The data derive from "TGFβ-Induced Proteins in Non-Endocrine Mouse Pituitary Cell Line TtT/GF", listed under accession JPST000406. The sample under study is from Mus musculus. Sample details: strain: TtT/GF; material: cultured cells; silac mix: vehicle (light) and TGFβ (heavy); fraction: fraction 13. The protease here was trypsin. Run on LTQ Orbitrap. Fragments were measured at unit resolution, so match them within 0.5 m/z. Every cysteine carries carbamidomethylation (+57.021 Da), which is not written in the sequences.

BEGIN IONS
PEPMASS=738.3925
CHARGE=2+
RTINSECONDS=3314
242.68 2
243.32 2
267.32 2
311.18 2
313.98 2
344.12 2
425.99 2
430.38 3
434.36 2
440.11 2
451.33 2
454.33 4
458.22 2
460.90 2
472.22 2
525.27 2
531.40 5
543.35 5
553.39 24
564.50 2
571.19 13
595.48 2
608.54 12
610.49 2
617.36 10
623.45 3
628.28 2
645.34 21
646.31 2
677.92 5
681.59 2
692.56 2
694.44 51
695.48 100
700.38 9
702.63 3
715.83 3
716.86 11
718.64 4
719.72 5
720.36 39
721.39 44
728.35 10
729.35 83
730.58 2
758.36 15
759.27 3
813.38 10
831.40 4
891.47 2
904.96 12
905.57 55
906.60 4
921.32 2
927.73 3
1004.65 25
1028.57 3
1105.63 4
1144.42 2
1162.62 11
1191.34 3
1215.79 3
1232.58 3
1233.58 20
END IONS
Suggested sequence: LEAGTVFINTYNK[Label:13C(6)]
Match probability: 0.99
Modified residues: a heavy SILAC label on K13
Molecular formula: C61[13C]6H104N16O21
Monoisotopic mass: 1474.7763 Da
Precursor error: -4.0 ppm
Explained intensity: 51%
Bonds covered: 10 of 12
Protein match: Mitochondrial 10-formyltetrahydrofolate dehydrogenase (Aldh1l2, Q8K009)
Position in protein: 874-886
Taxon: Mus musculus
Precursor neutral mass: 1474.770 Da
Matched peaks: 267.32: y2; 430.38: y3; 454.33: b5-H2O; 472.22: b5; 531.40: y4; 543.35: a6; 553.39: b6-H2O or y9++; 571.19: b6; 608.54: y11-H2O++; 617.36: y11++; 628.28: y5-NH3; 645.34: y5; 646.31: y5 M+1; 700.38: b7-H2O; 729.35: p-H2O++; 758.36: y6; 759.27: y6 M+1; 813.38: b8-H2O; 831.40: b8; 905.57: y7; 906.60: y7 M+1; 1004.65: y8; 1028.57: b10-H2O; 1105.63: y9; 1162.62: y10; 1215.79: y11-H2O; 1233.58: y11